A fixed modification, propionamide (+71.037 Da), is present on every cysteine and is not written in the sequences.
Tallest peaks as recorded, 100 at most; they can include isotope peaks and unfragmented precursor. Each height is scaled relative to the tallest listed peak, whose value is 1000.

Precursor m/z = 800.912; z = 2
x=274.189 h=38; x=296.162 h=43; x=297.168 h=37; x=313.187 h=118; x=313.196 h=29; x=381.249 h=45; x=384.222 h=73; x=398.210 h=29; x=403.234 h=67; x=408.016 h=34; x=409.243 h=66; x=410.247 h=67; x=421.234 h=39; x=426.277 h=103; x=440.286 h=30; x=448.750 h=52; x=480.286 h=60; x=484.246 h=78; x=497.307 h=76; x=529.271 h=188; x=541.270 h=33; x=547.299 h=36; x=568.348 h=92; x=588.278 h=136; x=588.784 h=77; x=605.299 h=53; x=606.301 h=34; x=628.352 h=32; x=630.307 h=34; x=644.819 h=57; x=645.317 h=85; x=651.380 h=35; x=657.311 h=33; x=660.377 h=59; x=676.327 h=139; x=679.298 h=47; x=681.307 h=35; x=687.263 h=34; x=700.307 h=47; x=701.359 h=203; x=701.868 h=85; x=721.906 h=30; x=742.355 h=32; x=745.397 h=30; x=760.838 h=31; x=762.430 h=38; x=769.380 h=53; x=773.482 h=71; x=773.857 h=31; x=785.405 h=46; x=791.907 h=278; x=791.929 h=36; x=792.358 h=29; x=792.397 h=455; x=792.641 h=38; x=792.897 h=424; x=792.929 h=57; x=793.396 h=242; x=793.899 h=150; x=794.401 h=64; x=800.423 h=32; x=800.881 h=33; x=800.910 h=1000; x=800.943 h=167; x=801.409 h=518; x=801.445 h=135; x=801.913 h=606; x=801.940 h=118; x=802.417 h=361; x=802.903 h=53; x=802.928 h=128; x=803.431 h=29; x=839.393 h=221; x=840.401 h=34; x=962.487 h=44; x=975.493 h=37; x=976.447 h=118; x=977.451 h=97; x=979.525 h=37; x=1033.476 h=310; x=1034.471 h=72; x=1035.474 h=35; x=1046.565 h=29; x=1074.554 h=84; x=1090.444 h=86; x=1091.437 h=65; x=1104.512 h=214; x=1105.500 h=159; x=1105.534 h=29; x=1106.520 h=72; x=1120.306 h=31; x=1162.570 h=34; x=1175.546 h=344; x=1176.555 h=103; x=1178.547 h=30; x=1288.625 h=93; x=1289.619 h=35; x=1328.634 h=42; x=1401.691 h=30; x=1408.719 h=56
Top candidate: QALLAAGHYASDEVR
Assignment confidence: 99%
PTMs: none
Formula: C69H109N21O23
Share of listed intensity explained: 69%
Cleavages seen: 11 of 14
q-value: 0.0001
Organism: Homo sapiens
Cleavage: one end was not made by the enzyme
Matched peaks: 800.91 (prec^2+), 801.91 (prec^2+ 2nd isotope), 801.41 (prec^2+ isotope), 792.40 (prec-NH3^2+), 792.90 (prec-NH3^2+ isotope), 802.42 (prec^2+ 3rd isotope), 1175.55 (y11), 1033.48 (y9), 791.91 (prec-H2O^2+), 793.40 (prec-NH3^2+ 2nd isotope), 839.39 (y7), 1104.51 (y10), 701.36 (y13^2+), 793.90 (prec-NH3^2+ 3rd isotope), 676.33 (y6), 588.28 (y11^2+), 313.19 (b3), 976.45 (y8), 1176.56 (y11 isotope), 426.28 (b4), 977.45 (y8 isotope), 1288.63 (y12), 568.35 (b6), 645.32 (y12^2+ isotope), 588.78 (y11^2+ isotope), 497.31 (b5), 1034.47 (y9 isotope), 403.23 (y3), 409.24 (b4-NH3), 480.29 (b5-NH3), 644.82 (y12^2+), 605.30 (y5), 296.16 (b3-NH3), 762.43 (b8), 274.19 (y2), 1289.62 (y12 isotope), 1035.47 (y9 2nd isotope), 606.30 (y5 isotope), 840.40 (y7 isotope), 745.40 (b8-NH3)

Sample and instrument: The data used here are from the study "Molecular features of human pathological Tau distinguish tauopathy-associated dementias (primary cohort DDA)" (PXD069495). Organism: Homo sapiens. Experimental condition: material: cerebral cortex; clinical group: Alzheimer disease; extract: sarkosyl-insoluble fraction. Digestion enzyme: trypsin. Source instrument: timsTOF Pro.